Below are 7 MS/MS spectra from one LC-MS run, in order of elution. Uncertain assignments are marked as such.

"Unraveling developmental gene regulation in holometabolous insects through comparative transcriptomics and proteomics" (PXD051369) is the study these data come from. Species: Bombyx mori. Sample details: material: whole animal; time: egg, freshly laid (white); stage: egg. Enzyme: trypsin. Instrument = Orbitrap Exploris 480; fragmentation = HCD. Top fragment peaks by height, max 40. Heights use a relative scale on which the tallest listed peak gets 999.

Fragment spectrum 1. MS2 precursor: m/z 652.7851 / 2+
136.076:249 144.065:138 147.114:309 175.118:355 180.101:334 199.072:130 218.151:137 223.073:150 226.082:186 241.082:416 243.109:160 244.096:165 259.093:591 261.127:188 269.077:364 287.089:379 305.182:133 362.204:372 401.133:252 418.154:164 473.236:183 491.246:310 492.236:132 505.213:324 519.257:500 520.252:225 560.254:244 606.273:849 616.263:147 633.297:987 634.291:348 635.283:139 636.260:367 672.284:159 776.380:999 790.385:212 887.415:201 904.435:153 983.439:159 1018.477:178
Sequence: [+42.0106]-DENQGIDEGSAK 0.80
Peak identities: 147.114 y1; 218.151 y2; 243.109 NQ internal; 259.093 a2; 269.077 b2-18; 287.089 b2; 305.182 y3; 362.204 y4; 401.133 b3; 473.236 y5-18; 491.246 y5; 606.273 y6; 776.380 y8; 887.415 y9-17; 904.435 y9; 1018.477 y10

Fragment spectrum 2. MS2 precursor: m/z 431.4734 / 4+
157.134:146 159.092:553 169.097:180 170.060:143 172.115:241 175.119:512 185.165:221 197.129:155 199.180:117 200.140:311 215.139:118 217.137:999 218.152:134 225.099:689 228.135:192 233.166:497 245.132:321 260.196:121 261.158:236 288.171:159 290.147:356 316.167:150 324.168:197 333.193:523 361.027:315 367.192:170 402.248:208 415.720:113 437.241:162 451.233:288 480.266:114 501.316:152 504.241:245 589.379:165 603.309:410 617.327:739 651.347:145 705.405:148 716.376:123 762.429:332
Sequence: SHVSK[+57.0215]HPALNDFWK 0.45; or SHVSKH[+57.0215]PALNDFWK 0.30
These differ only in where the modification sits.
Peak identities, assuming the first: 159.092 Imm-W; 225.099 b2; 245.132 b6^3+; 290.147 b5-17^2+; 316.167 y2-17; 324.168 b3; 333.193 y2; 367.192 b6^2+; 415.720 b7^2+; 451.233 b8^2+; 480.266 y3

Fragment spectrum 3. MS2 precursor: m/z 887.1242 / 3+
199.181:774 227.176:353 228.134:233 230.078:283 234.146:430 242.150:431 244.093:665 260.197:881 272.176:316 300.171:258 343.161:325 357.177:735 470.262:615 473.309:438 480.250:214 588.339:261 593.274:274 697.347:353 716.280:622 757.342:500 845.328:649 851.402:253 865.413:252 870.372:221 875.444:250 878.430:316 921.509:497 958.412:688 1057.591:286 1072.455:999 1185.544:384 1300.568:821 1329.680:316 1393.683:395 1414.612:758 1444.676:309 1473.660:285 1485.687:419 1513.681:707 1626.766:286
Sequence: ILQDIAQQLQNPNNM[+15.9949]PKSDFLSK as its M+1 isotope 0.50
Peak identities: 199.181 a2; 227.176 b2; 234.146 y2; 470.262 b4; 697.347 y12^2+; 921.509 y8; 1329.680 parent^2+; 1393.683 y12

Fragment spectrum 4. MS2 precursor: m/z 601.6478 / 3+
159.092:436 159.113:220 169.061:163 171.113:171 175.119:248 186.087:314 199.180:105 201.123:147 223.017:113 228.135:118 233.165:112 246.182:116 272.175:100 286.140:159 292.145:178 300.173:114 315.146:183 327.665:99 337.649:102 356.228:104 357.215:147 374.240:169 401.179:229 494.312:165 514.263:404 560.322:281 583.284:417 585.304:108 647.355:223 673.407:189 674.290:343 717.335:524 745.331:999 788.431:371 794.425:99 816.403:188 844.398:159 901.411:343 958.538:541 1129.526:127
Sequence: RDEIC[+57.0215]AVGLDLWQVK as its M+1 isotope 0.99
Peak identities: 159.092 Imm-W; 171.113 AV internal; 228.135 QV internal; 246.182 y2; 272.175 LW-28 internal; 286.140 GLD internal; 300.173 LW internal; 315.146 WQ internal; 337.649 b5^2+; 356.228 y3-18; 357.215 y3-17; 374.240 y3; 401.179 b3; 514.263 b4; 560.322 y4; 673.407 y5; 674.290 b5; 717.335 a6; 745.331 b6; 788.431 y6; 816.403 a7; 844.398 b7; 901.411 b8; 958.538 y8; 1129.526 b10

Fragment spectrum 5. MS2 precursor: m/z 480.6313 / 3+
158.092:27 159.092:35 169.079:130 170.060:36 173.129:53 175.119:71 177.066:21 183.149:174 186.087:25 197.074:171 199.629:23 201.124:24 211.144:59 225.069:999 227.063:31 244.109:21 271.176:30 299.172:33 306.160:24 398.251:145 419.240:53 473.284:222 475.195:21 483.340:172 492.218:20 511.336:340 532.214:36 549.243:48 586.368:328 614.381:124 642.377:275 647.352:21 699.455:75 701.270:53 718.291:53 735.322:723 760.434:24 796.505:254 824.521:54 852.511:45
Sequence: RLQLMPILGQLR as its M+2 isotope 0.99
Peak identities: 158.092 y1-17; 175.119 y1; 199.629 b3^2+; 271.176 y2-17; 299.172 LGQ internal; 398.251 b3; 473.284 y4; 483.340 a4; 511.336 b4; 586.368 y5; 614.381 a5; 642.377 b5; 699.455 y6; 796.505 y7; 824.521 a7; 852.511 b7

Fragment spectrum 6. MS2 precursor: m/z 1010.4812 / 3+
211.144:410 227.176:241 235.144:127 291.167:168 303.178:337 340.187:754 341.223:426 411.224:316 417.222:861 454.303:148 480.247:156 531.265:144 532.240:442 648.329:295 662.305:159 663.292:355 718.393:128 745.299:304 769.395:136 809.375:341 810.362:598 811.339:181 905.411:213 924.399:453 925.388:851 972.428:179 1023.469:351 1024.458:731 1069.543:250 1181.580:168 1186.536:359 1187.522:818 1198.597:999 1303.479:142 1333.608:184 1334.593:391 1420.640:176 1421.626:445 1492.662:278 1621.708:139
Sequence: LLNIKNDEEEPLEASFYVDFMN[+0.9840]NQR 0.70; or LLNIKNDEEEPLEASFYVDFMNN[+0.9840]QR 0.10
These differ only in where the modification sits.
Peak identities, assuming the first: 211.144 PL internal; 227.176 b2; 303.178 y2; 340.187 EPL internal; 341.223 b3; 411.224 PLEA internal; 417.222 y3; 454.303 b4; 648.329 b11^2+; 663.292 y5; 769.395 b13^2+; 810.362 y6; 925.388 y7; 972.428 y16-17^2+; 1024.458 y8; 1069.543 b9; 1181.580 b10-17; 1187.522 y9; 1198.597 b10; 1334.593 y10; 1421.626 y11; 1492.662 y12; 1621.708 y13

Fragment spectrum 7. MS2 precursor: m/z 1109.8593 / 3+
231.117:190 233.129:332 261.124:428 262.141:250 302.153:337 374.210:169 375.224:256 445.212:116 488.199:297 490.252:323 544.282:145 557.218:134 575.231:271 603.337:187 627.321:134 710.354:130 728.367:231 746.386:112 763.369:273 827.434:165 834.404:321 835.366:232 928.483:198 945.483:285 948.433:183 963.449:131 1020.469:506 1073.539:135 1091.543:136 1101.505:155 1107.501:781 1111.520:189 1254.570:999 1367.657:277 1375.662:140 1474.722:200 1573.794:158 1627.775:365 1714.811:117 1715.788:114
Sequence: VMALETTVTYP[+15.9949]TSSDSPYIFSGEAC[+57.0215]LDLDK as its M+1 isotope 0.90
Peak identities: 231.117 b2; 233.129 PY-28 internal; 261.124 PY internal; 262.141 y2; 302.153 b3; 374.210 PYI internal; 375.224 y3; 445.212 MALE internal; 490.252 y4; 544.282 b5; 603.337 y5; 627.321 b6-18; 728.367 b7-18; 763.369 y6; 827.434 b8-18; 834.404 y7; 928.483 b9-18; 963.449 y8; 1020.469 y9; 1091.543 b10-18; 1107.501 y10; 1254.570 y11; 1367.657 y12; 1627.775 y14; 1714.811 y15